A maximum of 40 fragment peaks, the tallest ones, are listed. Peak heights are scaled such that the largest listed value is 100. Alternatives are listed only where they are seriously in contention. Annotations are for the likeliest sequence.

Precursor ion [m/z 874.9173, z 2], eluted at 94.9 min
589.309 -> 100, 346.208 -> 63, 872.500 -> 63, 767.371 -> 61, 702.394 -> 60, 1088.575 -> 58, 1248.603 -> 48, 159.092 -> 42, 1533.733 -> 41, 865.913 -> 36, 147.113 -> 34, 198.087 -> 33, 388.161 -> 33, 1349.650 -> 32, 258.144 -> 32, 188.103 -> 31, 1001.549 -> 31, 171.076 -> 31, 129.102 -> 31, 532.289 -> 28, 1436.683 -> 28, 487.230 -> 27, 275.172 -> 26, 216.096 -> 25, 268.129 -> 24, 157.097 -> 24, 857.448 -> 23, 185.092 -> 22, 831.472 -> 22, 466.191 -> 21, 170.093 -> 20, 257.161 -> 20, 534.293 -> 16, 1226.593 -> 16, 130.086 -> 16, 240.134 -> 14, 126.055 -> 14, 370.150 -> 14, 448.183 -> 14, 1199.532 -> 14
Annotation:
ion	m/z
y(1)+ +K	147.113
y(2)+ +Q	275.172
y(3)+ +A	346.208
y(4)+ +W	532.289
y(5)+ +G	589.309
y(6)+ +L	702.394
y(8)+ +GL	872.500
y(9)+ +E	1001.549
y(10)+ +S	1088.575
y(11)+ +C(+57.02)	1248.603
y(12)+ +T	1349.650
y(13)+ +S	1436.683
y(14)+ +P	1533.733
y(14)++	767.371
b(2)+ +QS	216.096
y(1)-H2O+	129.102
y(1)-NH3+	130.086
y(2)-H2O+	257.161
y(2)-NH3+	258.144
b(2)-H2O+	198.087
b(12)-H2O+	1199.532
a(2)+	188.103
precursor-H2O++	865.913
int(SP-CO)	157.097
int(SP)	185.092
imm. W	159.092
Peptide candidates: {"QSPSTC(+57.02)SEGLLGWAQK": "99%"}
Mods: carbamidomethylation on C6; Molecular formula: C74H117N21O26S; Calculated monoisotopic mass: 1747.8199 Da; Error: +0.1 ppm; Taxon: Mus musculus; Precursor neutral mass: 1747.820 Da

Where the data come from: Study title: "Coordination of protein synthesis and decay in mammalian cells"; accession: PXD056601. The sample derives from Mus musculus. FASP digestion (TCEP reduction, iodoacetamide alkylation, trypsin/LysC), C18 StageTip desalting; nanoLC on 50 cm C18 column, 150 min gradient, Orbitrap Exploris 480, data-dependent HCD acquisition, label-free quantification. Proteins were digested with trypsin. Acquisition: HCD on Orbitrap Exploris 480.